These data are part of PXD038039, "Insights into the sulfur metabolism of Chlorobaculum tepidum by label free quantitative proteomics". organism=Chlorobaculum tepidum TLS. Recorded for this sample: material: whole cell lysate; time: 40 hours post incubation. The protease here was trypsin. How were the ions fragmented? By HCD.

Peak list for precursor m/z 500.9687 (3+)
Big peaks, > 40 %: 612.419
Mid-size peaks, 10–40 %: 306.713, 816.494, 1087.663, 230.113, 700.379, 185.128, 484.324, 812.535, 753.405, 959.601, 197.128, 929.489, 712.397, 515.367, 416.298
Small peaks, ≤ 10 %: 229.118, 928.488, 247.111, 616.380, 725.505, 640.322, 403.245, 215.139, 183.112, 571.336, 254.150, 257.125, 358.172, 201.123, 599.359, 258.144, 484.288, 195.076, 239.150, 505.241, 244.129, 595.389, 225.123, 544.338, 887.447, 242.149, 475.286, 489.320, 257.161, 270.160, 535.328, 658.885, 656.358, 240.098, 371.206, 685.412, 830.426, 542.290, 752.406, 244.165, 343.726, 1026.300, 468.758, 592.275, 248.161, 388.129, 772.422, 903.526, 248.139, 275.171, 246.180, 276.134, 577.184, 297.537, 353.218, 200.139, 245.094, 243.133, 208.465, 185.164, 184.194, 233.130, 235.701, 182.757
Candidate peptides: {"AITQQFSIPVLRK": "99%"}
Error: +1.2 ppm | Source protein: Indole-3-glycerol phosphate synthase (trpC, Q8KBW1) | Protein's organism: Chlorobaculum tepidum | Residues whose order the peaks leave open: A1-I2, T3-Q4, L11-K13
Identified fragments:
416.298: y3 +LRK
515.367: y4 +V
612.419: y5 +P
306.713: y5(2+)
725.505: y6 +I
812.535: y7 +S
959.601: y8 +F
1087.663: y9 +Q
544.338: y9(2+)
658.885: y11(2+) +TQ
185.128: b2 +AI
542.290: b5 +TQQ
200.139: y3-17(2+)
595.389: y5-17
535.328: y9-18(2+)
599.359: y10-18(2+)
358.172: internal TQQ
505.241: internal TQQF